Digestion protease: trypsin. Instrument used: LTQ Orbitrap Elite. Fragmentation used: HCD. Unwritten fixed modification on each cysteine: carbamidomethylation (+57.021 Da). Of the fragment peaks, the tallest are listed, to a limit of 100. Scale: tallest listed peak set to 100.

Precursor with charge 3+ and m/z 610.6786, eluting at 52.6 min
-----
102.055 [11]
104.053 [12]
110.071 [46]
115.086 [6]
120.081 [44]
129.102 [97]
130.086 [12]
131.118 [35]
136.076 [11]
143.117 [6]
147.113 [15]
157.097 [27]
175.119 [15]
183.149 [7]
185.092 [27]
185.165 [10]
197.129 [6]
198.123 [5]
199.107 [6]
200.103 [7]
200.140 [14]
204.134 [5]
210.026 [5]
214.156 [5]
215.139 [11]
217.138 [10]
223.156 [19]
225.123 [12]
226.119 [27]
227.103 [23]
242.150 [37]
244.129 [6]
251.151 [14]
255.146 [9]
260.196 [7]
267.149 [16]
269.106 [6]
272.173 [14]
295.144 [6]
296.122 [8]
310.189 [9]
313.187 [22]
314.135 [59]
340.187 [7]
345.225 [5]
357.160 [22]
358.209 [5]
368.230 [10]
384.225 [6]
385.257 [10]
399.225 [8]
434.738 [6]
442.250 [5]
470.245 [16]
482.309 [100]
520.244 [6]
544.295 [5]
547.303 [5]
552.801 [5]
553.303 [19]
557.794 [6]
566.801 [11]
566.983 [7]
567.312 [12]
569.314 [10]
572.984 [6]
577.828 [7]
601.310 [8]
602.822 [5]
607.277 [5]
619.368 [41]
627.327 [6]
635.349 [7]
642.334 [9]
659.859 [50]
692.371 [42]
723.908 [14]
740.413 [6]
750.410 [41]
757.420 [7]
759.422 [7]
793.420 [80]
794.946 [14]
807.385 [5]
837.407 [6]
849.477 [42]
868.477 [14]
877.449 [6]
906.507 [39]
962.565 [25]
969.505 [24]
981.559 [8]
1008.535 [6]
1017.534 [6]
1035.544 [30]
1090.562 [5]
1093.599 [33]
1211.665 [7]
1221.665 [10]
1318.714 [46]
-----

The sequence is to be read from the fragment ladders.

Precursor (3+) at m/z 610.6786: neutral mass 1829.014 Da.

y-ion ladder, read starting at the C-terminus, from H2O plus a proton (19.018):
y1 175.119: +156.101 = R
y2 272.173: +97.054 = P
y3 385.257: +113.084 = L/I
y4 482.309: +97.052 = P
y5 619.368: +137.059 = H
y6 750.410: +131.042 = M
y7 849.477: +99.067 = V
y8 962.565: +113.088 = L/I
y9 1093.599: +131.034 = M
y10 1221.665: +128.066 = Q
y11 1318.714: +97.049 = P
Delta (MH+ - last y): 511.31 = a gap of unknown composition

The b series goes from the N-terminus, and its starting value is a proton (1.007):
b2 242.150: +241.143 = possibly L/I + Q
b3 313.187: +71.037 = A
b4 384.225: +71.038 = A
b? 868.477: +484.252 = a gap of unknown composition
b? 981.559: +113.082 = L/I
b? 1211.665: +230.106 = possibly E + T, or M + V

The complement of y 1318.714 lies 128.09 from b 384.225: K

Together the steps give [241.143]AAKPQMLVMHPLPR, with each open stretch written as its mass. Leu and Ile weigh the same, so both are written L.

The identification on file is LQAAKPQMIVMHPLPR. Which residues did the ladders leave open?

The gap of 241.143 is LQ, calculated 241.143.
Calculated mass 1829.017 Da; observed 1829.014 Da.

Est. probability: 99%
Peak annotations: y_1 = 175.119; y_2 = 272.173; y_3 = 385.257; y_4 = 482.309; y_5 = 619.368; y_5 2+ = 310.189; y_6 = 750.410; y_7 = 849.477; y_8 = 962.565; y_9 = 1093.599; y_9 2+ = 547.303; y_10 = 1221.665; y_11 = 1318.714; y_11 2+ = 659.859; y_12 2+ = 723.908; y_13 2+ = 759.422; y_14 2+ = 794.946; y_15 3+ = 572.984; b_2 = 242.150; b_3 = 313.187; b_4 = 384.225; b_8 = 868.477; b_8 2+ = 434.738; b_9 = 981.559; b_11 = 1211.665; y_2-NH3 = 255.146; y_3-NH3 = 368.230; y_10-NH3 2+ = 602.822; b_2-NH3 = 225.123; a_2 = 214.156; PQM internal = 357.160; PQMI internal = 470.245; PQMIV internal = 569.314; M immonium = 104.053; H immonium = 110.071